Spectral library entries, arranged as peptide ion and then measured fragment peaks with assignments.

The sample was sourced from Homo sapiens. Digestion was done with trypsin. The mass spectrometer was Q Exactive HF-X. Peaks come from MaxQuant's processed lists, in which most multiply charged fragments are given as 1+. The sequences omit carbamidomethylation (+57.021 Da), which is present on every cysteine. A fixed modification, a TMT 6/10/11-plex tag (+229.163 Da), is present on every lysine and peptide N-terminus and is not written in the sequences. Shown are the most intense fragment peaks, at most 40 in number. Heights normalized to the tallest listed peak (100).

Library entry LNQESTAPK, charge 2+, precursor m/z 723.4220
173.150: 5
175.119: 3
176.160: 3
186.153: 3
188.160: 3
230.171: 64 "intact tag"
243.110: 3 "internal-NQ"
315.260: 15 "a1"
316.202: 3
318.211: 5
343.255: 18 "b1"
376.277: 9 "y1"
457.298: 11 "b2"
473.330: 64 "y2"
544.367: 12 "y3"
557.362: 6 "a3"
585.357: 9 "b3"
645.415: 6 "y4"
686.405: 5 "a4"
714.399: 10 "b4"
732.447: 11 "y5"
801.432: 8 "b5"
858.450: 3
861.491: 6 "y6"
874.485: 5 "a6"
884.469: 4 "b6-H2O"
902.481: 16 "b6"
945.523: 5 "a7"
955.504: 5 "b7-H2O"
973.518: 18 "b7"
989.548: 3 "y7"
1103.592: 8 "y8"
1216.677: 3
1270.694: 3
1273.697: 3
1287.710: 11
1290.719: 26
1401.809: 3
1428.813: 14
1445.841: 100 "parent"
Estimated probability: 99%